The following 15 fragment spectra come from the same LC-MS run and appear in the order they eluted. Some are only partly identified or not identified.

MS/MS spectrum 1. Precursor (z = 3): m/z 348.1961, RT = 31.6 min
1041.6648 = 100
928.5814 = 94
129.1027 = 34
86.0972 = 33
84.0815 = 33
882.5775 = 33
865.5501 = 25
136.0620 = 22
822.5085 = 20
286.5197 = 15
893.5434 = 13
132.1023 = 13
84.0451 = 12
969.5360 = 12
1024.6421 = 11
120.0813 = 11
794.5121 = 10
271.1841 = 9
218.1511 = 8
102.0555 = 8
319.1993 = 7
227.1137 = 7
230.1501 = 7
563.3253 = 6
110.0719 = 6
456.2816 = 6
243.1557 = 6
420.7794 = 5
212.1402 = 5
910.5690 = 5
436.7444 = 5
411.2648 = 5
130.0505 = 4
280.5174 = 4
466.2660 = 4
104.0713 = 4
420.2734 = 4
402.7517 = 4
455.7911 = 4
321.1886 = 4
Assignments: 84.0815 immonium K-NH3; 86.0972 immonium L/I; 110.0719 immonium H; 227.1137 y2
Best match: KLM[+15.9949]DALKHA, probability 0.55; else something else, probability 0.45

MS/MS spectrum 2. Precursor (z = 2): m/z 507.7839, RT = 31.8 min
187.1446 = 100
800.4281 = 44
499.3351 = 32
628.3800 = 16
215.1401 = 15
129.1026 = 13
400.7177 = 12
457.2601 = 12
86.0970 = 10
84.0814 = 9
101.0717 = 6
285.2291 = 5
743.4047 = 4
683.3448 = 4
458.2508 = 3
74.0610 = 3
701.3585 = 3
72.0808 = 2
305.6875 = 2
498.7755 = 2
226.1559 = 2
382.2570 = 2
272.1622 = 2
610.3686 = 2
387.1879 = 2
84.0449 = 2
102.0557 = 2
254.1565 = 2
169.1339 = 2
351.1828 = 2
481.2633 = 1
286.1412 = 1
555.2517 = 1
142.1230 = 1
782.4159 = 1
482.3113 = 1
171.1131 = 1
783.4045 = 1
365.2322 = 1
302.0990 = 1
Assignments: 72.0808 immonium V; 74.0610 a1; 84.0449 immonium E-H2O; 84.0814 immonium K-NH3; 86.0970 immonium L/I; 102.0557 immonium E; 171.1131 int LG; 187.1446 a2; 215.1401 b2; 272.1622 b3; 286.1412 int LGD; 302.0990 int GDE; 305.6875 y5-H2O 2+; 382.2570 int PRK; 387.1879 b4; 400.7177 y7 2+; 457.2601 y8 2+; 482.3113 y4-NH3; 498.7755 precursor-H2O 2+; 499.3351 y4; 610.3686 y5-H2O; 628.3800 y5; 743.4047 y6; 782.4159 y7-H2O; 783.4045 y7-NH3; 800.4281 y7
Best match: TLGDEPRKV, probability 0.99

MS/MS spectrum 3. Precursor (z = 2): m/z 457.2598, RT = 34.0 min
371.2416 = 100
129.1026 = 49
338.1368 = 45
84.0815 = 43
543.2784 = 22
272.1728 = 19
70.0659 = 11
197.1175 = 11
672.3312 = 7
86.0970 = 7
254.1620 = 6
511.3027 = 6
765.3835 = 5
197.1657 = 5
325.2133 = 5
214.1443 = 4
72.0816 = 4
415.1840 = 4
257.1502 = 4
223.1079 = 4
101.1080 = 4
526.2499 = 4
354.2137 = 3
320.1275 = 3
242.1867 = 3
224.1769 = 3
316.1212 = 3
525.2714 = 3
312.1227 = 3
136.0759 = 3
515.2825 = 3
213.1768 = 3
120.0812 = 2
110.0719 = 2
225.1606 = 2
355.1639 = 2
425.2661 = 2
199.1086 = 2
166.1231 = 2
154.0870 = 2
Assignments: 70.0659 immonium P; 72.0816 immonium V; 84.0815 immonium K-NH3; 86.0970 immonium L/I; 101.1080 a1; 224.1769 b2-H2O; 225.1606 b2-NH3; 242.1867 b2; 254.1620 int PR; 354.2137 y3-NH3; 371.2416 y3; 415.1840 int LGED; 515.2825 a5; 525.2714 b5-H2O; 526.2499 b5-NH3; 543.2784 b5; 672.3312 y6
Best match: KLGEDPRV, probability 0.60; else something else, probability 0.40

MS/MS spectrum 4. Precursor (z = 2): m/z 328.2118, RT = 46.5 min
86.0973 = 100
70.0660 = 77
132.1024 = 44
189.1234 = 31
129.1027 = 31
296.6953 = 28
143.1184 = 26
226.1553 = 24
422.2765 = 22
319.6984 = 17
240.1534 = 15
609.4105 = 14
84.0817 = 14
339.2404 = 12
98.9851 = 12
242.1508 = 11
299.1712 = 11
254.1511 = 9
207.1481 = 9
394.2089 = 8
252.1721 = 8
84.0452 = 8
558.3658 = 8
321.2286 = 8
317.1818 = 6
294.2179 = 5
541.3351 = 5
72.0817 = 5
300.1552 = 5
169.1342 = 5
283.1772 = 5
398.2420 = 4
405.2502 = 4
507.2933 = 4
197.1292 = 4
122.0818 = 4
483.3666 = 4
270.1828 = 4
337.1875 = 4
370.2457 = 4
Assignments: none
Best match: no peptide assigned

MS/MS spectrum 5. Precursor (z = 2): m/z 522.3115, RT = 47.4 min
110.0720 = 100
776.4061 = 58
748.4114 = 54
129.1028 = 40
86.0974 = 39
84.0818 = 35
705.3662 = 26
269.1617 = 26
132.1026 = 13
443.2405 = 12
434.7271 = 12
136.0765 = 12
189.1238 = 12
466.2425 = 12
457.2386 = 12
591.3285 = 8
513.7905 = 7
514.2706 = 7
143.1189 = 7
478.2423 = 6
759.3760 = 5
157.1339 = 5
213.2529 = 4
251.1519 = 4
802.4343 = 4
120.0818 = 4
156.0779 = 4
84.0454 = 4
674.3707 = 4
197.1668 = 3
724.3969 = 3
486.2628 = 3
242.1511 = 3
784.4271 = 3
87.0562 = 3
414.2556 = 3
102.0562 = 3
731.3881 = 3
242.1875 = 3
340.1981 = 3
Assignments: 84.0454 immonium E-H2O; 84.0818 immonium K-NH3; 86.0974 immonium L/I; 102.0562 immonium E; 132.1026 y1; 189.1238 y2; 242.1875 b2; 674.3707 y6; 784.4271 y7-H2O; 802.4343 y7
Best match: KLQKDLEGL, probability 0.65; else something else, probability 0.35

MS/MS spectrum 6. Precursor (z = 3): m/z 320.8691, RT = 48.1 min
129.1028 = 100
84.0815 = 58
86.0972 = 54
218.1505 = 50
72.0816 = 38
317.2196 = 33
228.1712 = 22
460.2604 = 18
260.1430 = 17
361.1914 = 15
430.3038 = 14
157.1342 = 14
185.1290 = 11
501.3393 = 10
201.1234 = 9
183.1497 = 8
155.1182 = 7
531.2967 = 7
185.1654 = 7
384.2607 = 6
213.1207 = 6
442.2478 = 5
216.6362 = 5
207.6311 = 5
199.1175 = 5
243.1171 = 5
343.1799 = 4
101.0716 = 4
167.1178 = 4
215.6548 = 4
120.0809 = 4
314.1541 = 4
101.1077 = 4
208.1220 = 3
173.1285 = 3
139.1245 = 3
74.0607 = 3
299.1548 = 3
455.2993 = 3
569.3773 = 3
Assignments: 72.0816 immonium V; 74.0607 immonium T; 84.0815 immonium K-NH3; 86.0972 immonium L/I; 101.1077 a1; 157.1342 int AI-CO; 185.1290 int AI; 201.1234 y2-NH3; 215.6548 y4 2+; 218.1505 y2; 228.1712 int VK; 243.1171 b2-NH3; 260.1430 b2; 317.2196 y3; 343.1799 b3-H2O; 361.1914 b3; 430.3038 y4; 442.2478 b4-H2O; 460.2604 b4; 501.3393 y5; 531.2967 b5
Best match: KMTVAIVKA, probability 0.99

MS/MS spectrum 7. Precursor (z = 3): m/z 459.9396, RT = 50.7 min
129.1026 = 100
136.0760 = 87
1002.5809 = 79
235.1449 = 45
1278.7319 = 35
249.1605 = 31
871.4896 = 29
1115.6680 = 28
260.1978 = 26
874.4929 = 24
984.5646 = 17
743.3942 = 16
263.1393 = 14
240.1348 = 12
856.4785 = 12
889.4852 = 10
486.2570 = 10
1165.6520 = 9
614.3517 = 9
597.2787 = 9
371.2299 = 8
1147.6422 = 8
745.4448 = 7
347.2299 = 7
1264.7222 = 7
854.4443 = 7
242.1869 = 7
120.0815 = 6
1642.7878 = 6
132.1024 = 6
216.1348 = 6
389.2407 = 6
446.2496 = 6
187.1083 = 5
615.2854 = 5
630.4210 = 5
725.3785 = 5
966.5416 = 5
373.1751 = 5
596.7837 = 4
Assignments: 132.1024 y1; 136.0760 immonium Y; 235.1449 a2; 242.1869 y2-H2O; 260.1978 y2; 263.1393 b2; 371.2299 y3-H2O; 373.1751 int KED; 389.2407 y3; 486.2570 int IKED; 630.4210 y5; 745.4448 y6; 856.4785 y7-H2O; 874.4929 y7; 984.5646 y8-H2O; 1002.5809 y8; 1115.6680 y9; 1278.7319 y10
Best match: VYIKEDKLEKL, probability 0.99

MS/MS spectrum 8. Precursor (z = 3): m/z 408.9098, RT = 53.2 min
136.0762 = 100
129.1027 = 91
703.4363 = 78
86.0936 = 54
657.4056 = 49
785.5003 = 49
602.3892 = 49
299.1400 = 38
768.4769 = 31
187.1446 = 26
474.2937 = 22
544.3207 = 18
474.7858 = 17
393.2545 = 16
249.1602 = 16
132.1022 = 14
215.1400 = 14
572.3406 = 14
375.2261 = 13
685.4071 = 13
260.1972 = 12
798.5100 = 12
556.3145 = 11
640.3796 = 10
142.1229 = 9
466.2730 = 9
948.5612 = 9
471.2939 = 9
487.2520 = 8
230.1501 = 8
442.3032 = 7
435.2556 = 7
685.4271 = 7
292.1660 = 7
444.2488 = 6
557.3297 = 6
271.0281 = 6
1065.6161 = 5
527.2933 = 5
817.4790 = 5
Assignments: 132.1022 y1; 136.0762 immonium Y; 249.1602 a2; 292.1660 int YK; 393.2545 y6 2+; 466.2730 y7-NH3 2+; 474.7858 y7 2+; 527.2933 y4-NH3; 544.3207 y4; 556.3145 y8 2+; 640.3796 y5-NH3; 657.4056 y5; 768.4769 y6-NH3; 785.5003 y6; 948.5612 y7
Best match: IYYKIRQQL, probability 0.90

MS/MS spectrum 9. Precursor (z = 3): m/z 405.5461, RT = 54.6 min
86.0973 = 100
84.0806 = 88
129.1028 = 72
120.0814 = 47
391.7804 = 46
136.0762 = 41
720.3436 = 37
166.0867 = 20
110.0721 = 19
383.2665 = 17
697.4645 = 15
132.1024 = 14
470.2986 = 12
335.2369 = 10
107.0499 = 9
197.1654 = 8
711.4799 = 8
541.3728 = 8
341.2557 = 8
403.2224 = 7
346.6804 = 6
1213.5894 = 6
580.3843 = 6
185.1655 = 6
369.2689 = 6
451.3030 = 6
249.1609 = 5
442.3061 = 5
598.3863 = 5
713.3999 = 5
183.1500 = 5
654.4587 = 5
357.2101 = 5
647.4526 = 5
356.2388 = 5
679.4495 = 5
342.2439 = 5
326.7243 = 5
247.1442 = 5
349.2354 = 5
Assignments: 84.0806 immonium K-NH3; 86.0973 immonium L/I; 110.0721 immonium H; 132.1024 y1; 136.0762 immonium Y; 720.3436 b5
Best match: KYYQHLYSI, probability 0.90

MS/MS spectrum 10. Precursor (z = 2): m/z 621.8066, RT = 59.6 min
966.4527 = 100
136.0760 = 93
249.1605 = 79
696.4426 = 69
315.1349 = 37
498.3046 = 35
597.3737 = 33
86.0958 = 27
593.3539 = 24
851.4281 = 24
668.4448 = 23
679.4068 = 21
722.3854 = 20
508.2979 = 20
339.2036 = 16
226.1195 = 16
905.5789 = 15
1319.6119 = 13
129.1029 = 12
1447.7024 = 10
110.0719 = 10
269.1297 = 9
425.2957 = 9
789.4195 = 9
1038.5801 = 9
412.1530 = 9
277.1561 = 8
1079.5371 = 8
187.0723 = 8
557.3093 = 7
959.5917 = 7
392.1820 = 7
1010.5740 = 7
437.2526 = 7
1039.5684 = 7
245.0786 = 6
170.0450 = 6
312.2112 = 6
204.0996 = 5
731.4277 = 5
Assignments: 86.0958 immonium L/I; 136.0760 immonium Y; 187.0723 int EG; 245.0786 int DE; 249.1605 a2; 277.1561 b2; 392.1820 b3; 437.2526 y3; 722.3854 y6; 851.4281 y7; 966.4527 y8; 1079.5371 y9
Best match: YIDEEGVRYV, probability 0.95

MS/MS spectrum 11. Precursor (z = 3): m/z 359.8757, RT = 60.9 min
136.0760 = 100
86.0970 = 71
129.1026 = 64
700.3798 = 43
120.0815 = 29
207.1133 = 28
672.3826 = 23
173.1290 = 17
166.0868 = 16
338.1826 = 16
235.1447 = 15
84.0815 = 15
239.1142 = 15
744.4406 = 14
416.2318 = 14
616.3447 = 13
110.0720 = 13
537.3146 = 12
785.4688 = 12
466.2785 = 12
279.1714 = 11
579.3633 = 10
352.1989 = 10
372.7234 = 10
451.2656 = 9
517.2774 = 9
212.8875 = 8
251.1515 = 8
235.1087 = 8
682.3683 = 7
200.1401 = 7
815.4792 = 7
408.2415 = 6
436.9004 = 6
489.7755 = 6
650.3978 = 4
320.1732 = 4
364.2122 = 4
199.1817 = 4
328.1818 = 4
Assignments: 84.0815 immonium K-NH3; 86.0970 immonium L/I; 110.0720 immonium H; 120.0815 immonium F; 136.0760 immonium Y; 166.0868 y1; 200.1401 int AK; 207.1133 int YA-CO; 235.1087 int YA; 235.1447 a2; 239.1142 int TH; 251.1515 int HL; 279.1714 y2; 320.1732 int VTH-H2O; 338.1826 int VTH; 352.1989 int THL; 364.2122 y6-NH3 2+; 372.7234 y6 2+; 408.2415 y7 2+; 416.2318 y3; 451.2656 int VTHL; 466.2785 int KVTH; 489.7755 y8 2+; 517.2774 y4; 616.3447 y5; 744.4406 y6; 815.4792 y7
Best match: VYAKVTHLF, probability 0.99

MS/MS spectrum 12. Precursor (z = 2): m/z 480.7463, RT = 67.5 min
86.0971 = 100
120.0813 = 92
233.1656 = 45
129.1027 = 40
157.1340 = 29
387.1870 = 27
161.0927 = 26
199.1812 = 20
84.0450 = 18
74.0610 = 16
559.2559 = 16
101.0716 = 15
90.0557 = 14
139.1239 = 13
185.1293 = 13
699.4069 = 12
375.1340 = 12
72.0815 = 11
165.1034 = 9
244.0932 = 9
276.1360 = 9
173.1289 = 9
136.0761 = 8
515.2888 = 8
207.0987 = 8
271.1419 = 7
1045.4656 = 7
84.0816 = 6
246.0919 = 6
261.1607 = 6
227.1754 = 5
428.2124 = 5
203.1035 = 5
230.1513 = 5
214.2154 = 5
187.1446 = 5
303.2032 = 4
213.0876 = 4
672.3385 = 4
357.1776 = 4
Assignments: 84.0450 immonium E-H2O; 86.0971 immonium L/I; 90.0557 y1; 101.0716 immonium Q; 157.1340 a2; 161.0927 y2; 185.1293 b2; 271.1419 y3-H2O; 357.1776 int NEI; 375.1340 int MNE; 559.2559 b5; 672.3385 b6
Best match: ALMNEIQAA, probability 0.95

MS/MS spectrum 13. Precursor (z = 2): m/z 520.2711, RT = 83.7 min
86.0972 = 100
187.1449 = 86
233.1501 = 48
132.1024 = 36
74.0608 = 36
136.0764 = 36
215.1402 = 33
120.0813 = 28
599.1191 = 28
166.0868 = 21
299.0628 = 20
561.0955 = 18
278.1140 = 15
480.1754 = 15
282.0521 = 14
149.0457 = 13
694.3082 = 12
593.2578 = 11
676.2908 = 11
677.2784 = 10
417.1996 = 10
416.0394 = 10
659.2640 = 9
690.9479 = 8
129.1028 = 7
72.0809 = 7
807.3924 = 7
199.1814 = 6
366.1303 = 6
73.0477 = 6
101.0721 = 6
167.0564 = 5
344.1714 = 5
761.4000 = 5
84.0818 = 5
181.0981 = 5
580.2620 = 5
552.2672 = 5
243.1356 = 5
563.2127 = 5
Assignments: none
Best match: no peptide assigned

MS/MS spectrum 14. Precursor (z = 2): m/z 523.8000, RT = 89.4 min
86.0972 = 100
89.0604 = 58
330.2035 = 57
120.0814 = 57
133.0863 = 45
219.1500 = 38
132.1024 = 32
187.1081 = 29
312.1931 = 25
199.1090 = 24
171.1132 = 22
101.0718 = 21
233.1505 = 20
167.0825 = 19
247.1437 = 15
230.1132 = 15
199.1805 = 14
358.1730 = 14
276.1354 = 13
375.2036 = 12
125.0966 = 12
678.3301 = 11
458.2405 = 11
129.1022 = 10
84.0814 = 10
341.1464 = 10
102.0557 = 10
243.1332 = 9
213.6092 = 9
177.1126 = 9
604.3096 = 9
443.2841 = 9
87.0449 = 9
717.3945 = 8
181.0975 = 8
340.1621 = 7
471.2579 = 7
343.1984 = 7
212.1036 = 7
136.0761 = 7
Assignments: 86.0972 immonium L/I; 101.0718 immonium Q; 120.0814 immonium F; 132.1024 y1; 171.1132 int PT-CO; 181.0975 int PT-H2O; 199.1090 int PT; 212.1036 int QT-H2O; 219.1500 a2; 230.1132 int QT; 233.1505 y2; 247.1437 b2; 276.1354 int FQ; 312.1931 y3-H2O; 330.2035 y3; 343.1984 int TQL; 358.1730 b3-NH3; 375.2036 b3; 443.2841 y4; 458.2405 b4-H2O; 471.2579 int QTQL; 604.3096 b5; 717.3945 b6
Best match: VFQTQLPTL, probability 0.98

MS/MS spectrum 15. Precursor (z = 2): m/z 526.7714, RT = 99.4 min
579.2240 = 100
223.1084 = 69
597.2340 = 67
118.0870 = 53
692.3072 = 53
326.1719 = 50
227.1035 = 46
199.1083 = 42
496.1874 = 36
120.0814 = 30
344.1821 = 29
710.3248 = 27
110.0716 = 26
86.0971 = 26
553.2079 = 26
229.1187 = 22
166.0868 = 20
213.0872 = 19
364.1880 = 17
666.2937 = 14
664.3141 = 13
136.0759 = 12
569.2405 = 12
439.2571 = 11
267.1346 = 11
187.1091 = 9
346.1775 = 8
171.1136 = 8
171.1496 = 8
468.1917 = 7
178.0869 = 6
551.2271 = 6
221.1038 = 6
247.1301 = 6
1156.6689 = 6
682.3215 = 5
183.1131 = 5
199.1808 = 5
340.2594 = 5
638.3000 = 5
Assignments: none
Best match: no peptide assigned

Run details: Sample source (organism): Homo sapiens. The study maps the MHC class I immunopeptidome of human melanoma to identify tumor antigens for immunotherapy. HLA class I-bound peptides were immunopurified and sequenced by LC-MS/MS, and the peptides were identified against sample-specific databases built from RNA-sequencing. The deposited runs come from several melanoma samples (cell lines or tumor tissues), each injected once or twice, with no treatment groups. The sample: extract: MHC class I immunoprecipitated peptides. There was no protease digestion in this experiment. Measurements were performed with orbitrap as the instrument.